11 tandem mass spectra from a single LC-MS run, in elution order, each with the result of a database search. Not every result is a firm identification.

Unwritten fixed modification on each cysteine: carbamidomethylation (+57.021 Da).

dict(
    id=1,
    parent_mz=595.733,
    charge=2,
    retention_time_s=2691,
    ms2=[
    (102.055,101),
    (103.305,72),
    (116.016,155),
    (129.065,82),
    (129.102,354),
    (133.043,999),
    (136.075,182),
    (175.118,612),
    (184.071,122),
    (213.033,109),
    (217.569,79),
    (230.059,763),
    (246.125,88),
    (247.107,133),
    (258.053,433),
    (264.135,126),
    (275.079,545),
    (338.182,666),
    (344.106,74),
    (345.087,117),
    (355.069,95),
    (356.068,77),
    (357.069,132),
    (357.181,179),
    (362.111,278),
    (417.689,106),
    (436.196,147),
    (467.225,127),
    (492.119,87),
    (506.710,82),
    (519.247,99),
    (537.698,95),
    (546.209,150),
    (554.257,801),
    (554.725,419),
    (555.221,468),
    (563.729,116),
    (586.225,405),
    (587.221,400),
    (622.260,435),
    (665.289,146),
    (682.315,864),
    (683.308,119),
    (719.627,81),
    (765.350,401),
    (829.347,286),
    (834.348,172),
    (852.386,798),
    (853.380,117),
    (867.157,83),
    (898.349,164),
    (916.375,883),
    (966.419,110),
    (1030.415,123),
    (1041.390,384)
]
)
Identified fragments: 175.118 [y1 +R] | 338.182 [y2 +Y] | 467.225 [y3 +E] | 554.257 [y4 +S] | 682.315 [y5 +Q] | 829.347 [y6 +M[Oxidation]] | 916.375 [y7 +S] | 1030.415 [y8 +N] | 275.079 [b2 +CN] | 362.111 [b3 +S] | 665.289 [y5-NH3] | 765.350 [y6-CH4SO] | 852.386 [y7-CH4SO] | 966.419 [y8-CH4SO] | 506.710 [y8-H2O²⁺] | 258.053 [b2-NH3] | 344.106 [b3-H2O] | 345.087 [b3-NH3] | 492.119 [b4-NH3] | 133.043 [a1] | 563.729 [p-CH4SO²⁺] | 587.221 [p-NH3²⁺] | 102.055 [imm. E] | 136.075 [imm. Y]
Best hit: CNSM[Oxidation]QSEYR
Confidence: near certain, 99%

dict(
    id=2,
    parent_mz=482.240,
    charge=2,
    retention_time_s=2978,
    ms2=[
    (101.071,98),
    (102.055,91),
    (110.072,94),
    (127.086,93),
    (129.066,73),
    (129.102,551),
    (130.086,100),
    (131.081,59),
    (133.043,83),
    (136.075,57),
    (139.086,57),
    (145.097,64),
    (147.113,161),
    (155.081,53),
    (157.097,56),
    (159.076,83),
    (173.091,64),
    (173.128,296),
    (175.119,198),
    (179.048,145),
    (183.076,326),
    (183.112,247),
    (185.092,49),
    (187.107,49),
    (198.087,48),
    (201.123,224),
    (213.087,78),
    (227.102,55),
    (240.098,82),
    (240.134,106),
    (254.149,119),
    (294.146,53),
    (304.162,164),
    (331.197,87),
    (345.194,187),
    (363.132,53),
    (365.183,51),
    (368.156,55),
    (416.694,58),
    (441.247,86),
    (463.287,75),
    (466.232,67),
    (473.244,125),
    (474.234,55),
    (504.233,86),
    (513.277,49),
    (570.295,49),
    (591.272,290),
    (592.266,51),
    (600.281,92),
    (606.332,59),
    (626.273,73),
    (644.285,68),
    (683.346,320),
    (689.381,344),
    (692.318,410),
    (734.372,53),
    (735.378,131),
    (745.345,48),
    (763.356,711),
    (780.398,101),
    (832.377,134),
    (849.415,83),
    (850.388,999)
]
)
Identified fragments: 175.119 [y1 +R] | 304.162 [y2 +E] | 591.272 [y5 +SAE] | 692.318 [y6 +T] | 763.356 [y7 +A] | 850.388 [y8 +S] | 201.123 [b2 +IS] | 745.345 [y7-H2O] | 832.377 [y8-H2O] | 416.694 [y8-H2O²⁺] | 183.112 [b2-H2O] | 254.149 [b3-H2O] | 173.128 [a2] | 131.081 [internal SA-CO] | 145.097 [internal AT-CO] | 155.081 [internal AT-H2O] | 159.076 [internal SA] | 173.091 [internal AT] | 102.055 [imm. E]
Best hit: ISATSAEER
Confidence: near certain, 99%

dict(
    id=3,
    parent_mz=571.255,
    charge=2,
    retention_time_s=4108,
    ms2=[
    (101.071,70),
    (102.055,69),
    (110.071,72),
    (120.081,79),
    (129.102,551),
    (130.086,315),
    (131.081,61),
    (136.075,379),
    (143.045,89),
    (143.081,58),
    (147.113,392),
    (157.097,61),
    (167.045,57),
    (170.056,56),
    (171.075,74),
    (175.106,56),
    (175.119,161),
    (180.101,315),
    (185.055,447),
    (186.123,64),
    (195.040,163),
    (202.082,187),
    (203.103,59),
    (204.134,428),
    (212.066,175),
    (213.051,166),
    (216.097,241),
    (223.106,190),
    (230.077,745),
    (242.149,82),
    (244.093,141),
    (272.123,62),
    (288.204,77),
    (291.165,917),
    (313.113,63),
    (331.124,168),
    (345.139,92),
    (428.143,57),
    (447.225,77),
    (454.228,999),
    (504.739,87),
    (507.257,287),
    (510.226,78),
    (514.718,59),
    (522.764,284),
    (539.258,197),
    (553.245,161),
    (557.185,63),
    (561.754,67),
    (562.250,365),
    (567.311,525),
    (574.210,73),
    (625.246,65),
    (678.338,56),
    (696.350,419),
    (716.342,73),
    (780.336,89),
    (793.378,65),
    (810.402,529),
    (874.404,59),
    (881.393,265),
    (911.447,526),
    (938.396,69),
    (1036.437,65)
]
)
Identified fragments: 147.113 [y1 +K] | 204.134 [y2 +G] | 291.165 [y3 +S] | 454.228 [y4 +Y] | 567.311 [y5 +I] | 696.350 [y6 +E] | 810.402 [y7 +N] | 911.447 [y8 +T] | 230.077 [b2 +DN] | 331.124 [b3 +T] | 574.210 [b5 +NE] | 129.102 [y1-H2O] | 130.086 [y1-NH3] | 186.123 [y2-H2O] | 678.338 [y6-H2O] | 793.378 [y7-NH3] | 447.225 [y8-H2O²⁺] | 504.739 [y9-NH3²⁺] | 212.066 [b2-H2O] | 213.051 [b2-NH3] | 313.113 [b3-H2O] | 428.143 [b4-NH3] | 557.185 [b5-NH3] | 202.082 [a2] | 561.754 [p-H2O²⁺] | 562.250 [p-NH3²⁺] | 216.097 [internal NT] | 244.093 [internal NE] | 345.139 [internal TNE] | 102.055 [imm. E] | 136.075 [imm. Y]
Best hit: DNTNEIYSGK as its M+1 isotope
Confidence: likely, 80%
Alternatives: DNTN[Deamidated]EIYSGK, long shot, 10%

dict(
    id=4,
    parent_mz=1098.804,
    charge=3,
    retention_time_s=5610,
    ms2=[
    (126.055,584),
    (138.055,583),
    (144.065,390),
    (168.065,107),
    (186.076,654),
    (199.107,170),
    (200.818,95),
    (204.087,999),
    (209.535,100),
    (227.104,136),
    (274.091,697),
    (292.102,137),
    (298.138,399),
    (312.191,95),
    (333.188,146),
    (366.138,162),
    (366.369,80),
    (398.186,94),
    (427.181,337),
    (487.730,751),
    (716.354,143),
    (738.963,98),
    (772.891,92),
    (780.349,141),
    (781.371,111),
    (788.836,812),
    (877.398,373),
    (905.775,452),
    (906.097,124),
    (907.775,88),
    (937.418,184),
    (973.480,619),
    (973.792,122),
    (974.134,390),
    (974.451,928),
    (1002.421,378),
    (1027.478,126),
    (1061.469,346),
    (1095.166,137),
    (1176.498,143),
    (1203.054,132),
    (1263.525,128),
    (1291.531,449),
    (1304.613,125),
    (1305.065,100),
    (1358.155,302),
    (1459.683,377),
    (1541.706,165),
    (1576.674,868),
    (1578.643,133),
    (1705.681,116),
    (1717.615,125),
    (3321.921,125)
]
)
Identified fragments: 333.188 [y3 +ASR] | 780.349 [y8] | 877.398 [y9 +P] | 974.451 [y10 +P] | 487.730 [y10²⁺] | 1061.469 [y11 +S] | 1176.498 [y12 +D] | 1263.525 [y13 +S] | 1576.674 [y16 +PTD] | 788.836 [y16²⁺] | 1291.531 [b14] | 1002.421 [b10-NH3] | 298.138 [internal PEA] | 427.181 [internal PEAE]
Best hit: QPGSTAQYDAGAGSPEAEPTDSDSPPSSSADASR as its M+1 isotope
Confidence: very likely, 90%

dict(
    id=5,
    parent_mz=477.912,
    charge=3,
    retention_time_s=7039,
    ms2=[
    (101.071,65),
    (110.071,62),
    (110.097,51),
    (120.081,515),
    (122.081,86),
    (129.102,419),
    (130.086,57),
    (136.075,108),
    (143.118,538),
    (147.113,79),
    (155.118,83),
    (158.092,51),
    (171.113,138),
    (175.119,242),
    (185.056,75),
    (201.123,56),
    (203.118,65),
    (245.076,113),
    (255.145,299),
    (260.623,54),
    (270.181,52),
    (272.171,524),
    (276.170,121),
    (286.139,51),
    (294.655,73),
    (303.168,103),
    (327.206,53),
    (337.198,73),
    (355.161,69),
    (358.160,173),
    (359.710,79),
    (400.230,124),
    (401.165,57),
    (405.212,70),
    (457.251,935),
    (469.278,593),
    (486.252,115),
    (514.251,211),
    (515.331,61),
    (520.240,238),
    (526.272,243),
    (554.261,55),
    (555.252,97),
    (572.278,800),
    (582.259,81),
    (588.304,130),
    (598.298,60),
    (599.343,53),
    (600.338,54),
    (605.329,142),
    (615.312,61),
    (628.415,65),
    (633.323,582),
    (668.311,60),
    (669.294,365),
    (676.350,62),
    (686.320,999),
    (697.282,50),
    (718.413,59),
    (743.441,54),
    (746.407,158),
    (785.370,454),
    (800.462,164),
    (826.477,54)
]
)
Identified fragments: 175.119 [y1 +R] | 272.171 [y2 +P] | 400.230 [y3 +Q] | 457.251 [y4 +G] | 572.278 [y5 +N[Deamidated]] | 686.320 [y6 +N] | 276.170 [b2 +FK] | 405.212 [b3 +E] | 520.240 [b4 +D] | 260.623 [b4²⁺] | 633.323 [b5 +L] | 746.407 [b6 +L] | 158.092 [y1-NH3] | 255.145 [y2-NH3] | 555.252 [y5-NH3] | 669.294 [y6-NH3] | 615.312 [b5-H2O] | 605.329 [a5] | 718.413 [a6] | 245.076 [internal ED] | 358.160 [internal EDL] | 486.252 [internal KEDL] | 101.071 [imm. Q] | 120.081 [imm. F]
Best hit: FKEDLLNN[Deamidated]GQPR
Confidence: near certain, 99%

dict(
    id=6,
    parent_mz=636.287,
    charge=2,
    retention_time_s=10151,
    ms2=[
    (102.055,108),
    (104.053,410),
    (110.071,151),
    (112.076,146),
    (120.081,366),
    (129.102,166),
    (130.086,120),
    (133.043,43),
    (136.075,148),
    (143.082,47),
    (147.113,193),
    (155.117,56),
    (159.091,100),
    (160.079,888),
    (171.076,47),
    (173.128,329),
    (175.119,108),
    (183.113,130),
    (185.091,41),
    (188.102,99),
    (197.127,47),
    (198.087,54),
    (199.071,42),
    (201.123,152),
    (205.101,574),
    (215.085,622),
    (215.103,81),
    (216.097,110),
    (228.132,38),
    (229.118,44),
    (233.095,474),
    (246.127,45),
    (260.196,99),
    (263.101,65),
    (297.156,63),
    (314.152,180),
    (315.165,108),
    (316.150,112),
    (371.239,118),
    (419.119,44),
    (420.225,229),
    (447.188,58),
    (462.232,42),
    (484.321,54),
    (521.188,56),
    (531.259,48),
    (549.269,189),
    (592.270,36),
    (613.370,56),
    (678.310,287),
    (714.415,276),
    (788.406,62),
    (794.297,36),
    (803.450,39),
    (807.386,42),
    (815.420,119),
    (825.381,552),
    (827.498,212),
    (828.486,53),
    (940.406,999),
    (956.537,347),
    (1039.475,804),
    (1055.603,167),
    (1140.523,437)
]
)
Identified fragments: 147.113 [y1 +K] | 260.196 [y2 +L] | 420.225 [y3 +C] | 549.269 [y4 +E] | 678.310 [y5 +E] | 825.381 [y6 +F] | 940.406 [y7 +D] | 1039.475 [y8 +V] | 1140.523 [y9 +T] | 233.095 [b2 +MT] | 447.188 [b4 +VD] | 129.102 [y1-H2O] | 130.086 [y1-NH3] | 531.259 [y4-H2O] | 215.085 [b2-H2O] | 314.152 [b3-H2O] | 205.101 [a2] | 173.128 [internal TV-CO] | 183.113 [internal TV-H2O] | 201.123 [internal TV] | 215.103 [internal VD] | 263.101 [internal DF] | 316.150 [internal TVD] | 419.119 [internal EEC] | 521.188 [internal DFEE] | 102.055 [imm. E] | 104.053 [imm. M] | 120.081 [imm. F] | 133.043 [imm. C(cam)]
Best hit: MTVDFEECLK
Confidence: near certain, 99%

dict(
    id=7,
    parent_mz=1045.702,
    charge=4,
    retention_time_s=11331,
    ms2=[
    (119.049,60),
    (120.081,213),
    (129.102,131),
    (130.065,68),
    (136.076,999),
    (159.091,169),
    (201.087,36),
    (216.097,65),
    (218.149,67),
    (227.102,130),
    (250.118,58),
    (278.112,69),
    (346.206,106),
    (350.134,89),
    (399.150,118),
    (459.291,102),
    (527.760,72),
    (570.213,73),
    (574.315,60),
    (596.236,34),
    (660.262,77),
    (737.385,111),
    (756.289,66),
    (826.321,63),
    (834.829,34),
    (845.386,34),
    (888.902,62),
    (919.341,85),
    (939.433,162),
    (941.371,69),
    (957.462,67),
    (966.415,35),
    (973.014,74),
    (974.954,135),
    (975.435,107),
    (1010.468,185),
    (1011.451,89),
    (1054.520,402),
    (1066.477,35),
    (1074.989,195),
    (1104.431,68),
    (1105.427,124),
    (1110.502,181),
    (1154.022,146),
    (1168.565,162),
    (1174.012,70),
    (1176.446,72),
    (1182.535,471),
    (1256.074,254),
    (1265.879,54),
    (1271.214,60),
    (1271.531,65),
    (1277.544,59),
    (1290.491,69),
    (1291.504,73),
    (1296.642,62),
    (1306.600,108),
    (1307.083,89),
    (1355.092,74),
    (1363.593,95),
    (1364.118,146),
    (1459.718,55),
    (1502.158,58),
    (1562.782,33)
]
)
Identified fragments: 218.149 [y2 +AK] | 346.206 [y3 +Q] | 459.291 [y4 +I] | 574.315 [y5 +D] | 737.385 [y6 +Y] | 957.462 [y8 +GY] | 1054.520 [y9 +P] | 527.760 [y9²⁺] | 1168.565 [y10 +N] | 1296.642 [y11 +K] | 1459.718 [y12 +Y] | 845.386 [y14²⁺ +DD] | 888.902 [y15²⁺ +S] | 939.433 [y16²⁺ +T] | 974.954 [y17²⁺ +A] | 1010.468 [y18²⁺ +A] | 1074.989 [y19²⁺ +E] | 1110.502 [y20²⁺ +A] | 1154.022 [y21²⁺ +S] | 1182.535 [y22²⁺ +G] | 1256.074 [y23²⁺ +F] | 1306.600 [y24²⁺ +T] | 1363.593 [y25²⁺ +N] | 1502.158 [y27²⁺ +NY] | 350.134 [b3 +ADY] | 919.341 [b9] | 1105.427 [b10 +W] | 1176.446 [b11 +A] | 1290.491 [b12 +N] | 129.102 [y1-H2O] | 1066.477 [y19-NH3²⁺] | 1174.012 [y22-NH3²⁺] | 1355.092 [y25-NH3²⁺] | 201.087 [internal AE] | 216.097 [internal NT] | 227.102 [internal PE] | 250.118 [internal NY-CO] | 278.112 [internal NY] | 399.150 [internal PEGD] | 570.213 [internal PEGDGN] | 596.236 [internal PGYYD] | 120.081 [imm. F] | 136.076 [imm. Y] | 159.091 [imm. W] | 1291.504 [b12 13C]
Best hit: ADYPEGDGNWANYNTFGSAEAATSDDYKNPGYYDIQAK as its M+1 isotope
Confidence: very likely, 90%

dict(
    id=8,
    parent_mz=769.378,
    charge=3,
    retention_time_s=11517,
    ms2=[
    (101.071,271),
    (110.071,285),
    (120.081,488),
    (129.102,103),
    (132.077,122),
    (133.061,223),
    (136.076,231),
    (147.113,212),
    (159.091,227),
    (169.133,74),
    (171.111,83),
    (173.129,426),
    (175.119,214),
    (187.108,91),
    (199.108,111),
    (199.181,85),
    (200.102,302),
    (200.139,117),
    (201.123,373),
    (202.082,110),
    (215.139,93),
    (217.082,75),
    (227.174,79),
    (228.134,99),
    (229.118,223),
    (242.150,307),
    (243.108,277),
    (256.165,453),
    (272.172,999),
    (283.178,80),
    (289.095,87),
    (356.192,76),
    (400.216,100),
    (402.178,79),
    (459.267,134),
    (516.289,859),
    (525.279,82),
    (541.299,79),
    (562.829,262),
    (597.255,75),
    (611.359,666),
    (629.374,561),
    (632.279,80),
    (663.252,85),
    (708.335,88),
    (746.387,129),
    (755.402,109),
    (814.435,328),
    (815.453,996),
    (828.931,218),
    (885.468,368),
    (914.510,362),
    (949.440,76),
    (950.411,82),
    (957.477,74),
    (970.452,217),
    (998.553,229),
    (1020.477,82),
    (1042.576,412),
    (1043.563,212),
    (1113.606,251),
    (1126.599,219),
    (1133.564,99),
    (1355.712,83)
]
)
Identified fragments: 175.119 [y1 +R] | 459.267 [y4 +GNL] | 516.289 [y5 +G] | 629.374 [y6 +I] | 815.453 [y7 +W] | 914.510 [y8 +V] | 1042.576 [y9 +Q] | 1113.606 [y10 +A] | 1355.712 [y12 +NQ] | 242.150 [b2 +IQ] | 402.178 [b3 +C] | 663.252 [b5 +CT] | 950.411 [b8 +STV] | 228.134 [internal IGG] | 101.071 [imm. Q] | 159.091 [imm. W]
Best hit: IQCCTSTVNQAQVWIGGNLR as its M+1 isotope
Confidence: very likely, 90%

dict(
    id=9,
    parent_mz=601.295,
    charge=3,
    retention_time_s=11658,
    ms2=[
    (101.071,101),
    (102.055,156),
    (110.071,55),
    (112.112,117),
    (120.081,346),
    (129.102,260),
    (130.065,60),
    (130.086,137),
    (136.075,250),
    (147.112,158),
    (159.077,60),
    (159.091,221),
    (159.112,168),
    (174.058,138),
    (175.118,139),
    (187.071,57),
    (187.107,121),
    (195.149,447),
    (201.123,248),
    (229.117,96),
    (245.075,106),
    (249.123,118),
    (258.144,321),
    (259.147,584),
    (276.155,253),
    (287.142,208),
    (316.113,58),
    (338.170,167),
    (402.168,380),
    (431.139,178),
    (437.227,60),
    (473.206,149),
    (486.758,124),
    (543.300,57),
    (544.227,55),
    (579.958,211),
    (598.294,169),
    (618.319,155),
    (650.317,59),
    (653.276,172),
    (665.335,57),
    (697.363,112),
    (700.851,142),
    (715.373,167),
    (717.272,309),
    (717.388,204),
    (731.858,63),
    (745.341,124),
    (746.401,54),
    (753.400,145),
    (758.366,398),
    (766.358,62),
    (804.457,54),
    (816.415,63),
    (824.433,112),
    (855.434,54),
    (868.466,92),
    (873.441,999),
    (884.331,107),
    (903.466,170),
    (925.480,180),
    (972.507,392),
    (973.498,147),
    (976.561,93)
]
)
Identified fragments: 147.112 [y1 +K] | 276.155 [y2 +E] | 715.373 [y6] | 816.415 [y7 +T] | 873.441 [y8 +G] | 437.227 [y8²⁺] | 972.507 [y9 +V] | 486.758 [y9²⁺] | 543.300 [y10²⁺ +I] | 665.335 [y12²⁺ +ED] | 700.851 [y13²⁺ +A] | 758.366 [y14²⁺ +D] | 174.058 [b1 +[Acetyl]-M] | 287.142 [b2 +L] | 402.168 [b3 +D] | 473.206 [b4 +A] | 717.272 [b6 +ED] | 129.102 [y1-H2O] | 130.086 [y1-NH3] | 258.144 [y2-H2O] | 697.363 [y6-H2O] | 855.434 [y8-H2O] | 259.147 [a2] | 159.077 [internal GT] | 187.071 [internal DA] | 201.123 [internal LD-CO] | 229.117 [internal LD] | 245.075 [internal ED] | 316.113 [internal DAE] | 431.139 [internal DAED] | 102.055 [imm. E]
Best hit: [Acetyl]-MLDAEDIVGTARPDEK
Confidence: near certain, 99%

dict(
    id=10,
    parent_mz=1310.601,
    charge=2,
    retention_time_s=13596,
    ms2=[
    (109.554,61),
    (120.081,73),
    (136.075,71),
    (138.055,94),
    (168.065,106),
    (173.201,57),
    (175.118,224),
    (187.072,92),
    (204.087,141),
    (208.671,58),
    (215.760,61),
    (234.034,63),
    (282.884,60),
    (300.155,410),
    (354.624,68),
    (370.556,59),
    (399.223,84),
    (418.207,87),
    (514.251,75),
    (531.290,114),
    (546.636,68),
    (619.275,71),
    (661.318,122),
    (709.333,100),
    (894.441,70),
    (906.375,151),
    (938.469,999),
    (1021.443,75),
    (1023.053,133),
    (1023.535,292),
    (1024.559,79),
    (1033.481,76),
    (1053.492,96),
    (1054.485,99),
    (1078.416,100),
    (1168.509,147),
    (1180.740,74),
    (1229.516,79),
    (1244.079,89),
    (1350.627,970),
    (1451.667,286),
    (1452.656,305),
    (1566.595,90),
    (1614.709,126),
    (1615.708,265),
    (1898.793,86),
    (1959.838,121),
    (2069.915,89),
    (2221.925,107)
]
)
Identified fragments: 175.118 [y1 +R] | 418.207 [y3 +QD] | 531.290 [y4 +I] | 938.469 [y7 +PYF] | 1053.492 [y8 +D] | 1350.627 [y11 +PEA] | 1451.667 [y12 +T] | 187.072 [b2 +DA] | 300.155 [b3 +L] | 399.223 [b4 +V] | 514.251 [b5 +D] | 661.318 [b6 +F] | 1168.509 [b10] | 1244.079 [y21-NH3²⁺] | 120.081 [imm. F] | 136.075 [imm. Y]
Best hit: DALVDFSEQYTPEADPYFIQDR as its M+1 isotope
Confidence: very likely, 90%

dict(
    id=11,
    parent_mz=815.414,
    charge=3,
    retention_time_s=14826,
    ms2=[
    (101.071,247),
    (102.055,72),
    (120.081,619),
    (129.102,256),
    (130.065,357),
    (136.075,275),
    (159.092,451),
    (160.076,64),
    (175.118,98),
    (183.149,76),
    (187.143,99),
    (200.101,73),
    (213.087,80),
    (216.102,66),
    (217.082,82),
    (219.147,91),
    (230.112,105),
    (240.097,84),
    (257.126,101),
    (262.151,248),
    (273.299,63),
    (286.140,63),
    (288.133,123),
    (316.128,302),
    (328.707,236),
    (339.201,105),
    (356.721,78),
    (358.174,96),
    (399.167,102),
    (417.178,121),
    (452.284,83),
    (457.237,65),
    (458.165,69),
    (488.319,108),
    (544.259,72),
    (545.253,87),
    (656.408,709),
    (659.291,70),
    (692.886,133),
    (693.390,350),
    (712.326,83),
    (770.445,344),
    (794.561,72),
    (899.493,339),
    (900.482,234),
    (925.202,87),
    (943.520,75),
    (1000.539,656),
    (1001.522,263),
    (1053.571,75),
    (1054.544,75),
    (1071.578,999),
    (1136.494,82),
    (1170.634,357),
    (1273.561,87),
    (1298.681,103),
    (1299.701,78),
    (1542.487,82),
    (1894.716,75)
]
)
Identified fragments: 175.118 [y1 +R] | 262.151 [y2 +S] | 488.319 [y4 +LI] | 656.408 [y6 +PA] | 328.707 [y6²⁺] | 770.445 [y7 +N] | 899.493 [y8 +E] | 1000.539 [y9 +T] | 1071.578 [y10 +A] | 1170.634 [y11 +V] | 316.128 [b2 +WE] | 417.178 [b3 +T] | 1053.571 [y10-H2O] | 1054.544 [y10-NH3] | 399.167 [b3-H2O] | 712.326 [b6-H2O] | 288.133 [a2] | 230.112 [internal TQ] | 358.174 [internal TQQ] | 457.237 [internal TQQV] | 101.071 [imm. Q] | 102.055 [imm. E] | 159.092 [imm. W]
Best hit: WETIEAWTQQVATENPALISR as its M+1 isotope
Confidence: very likely, 90%

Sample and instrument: The sample is from Homo sapiens. Sample details: fraction: 02. Proteins were subjected to digestion with trypsin. The peptide ions were fragmented by HCD.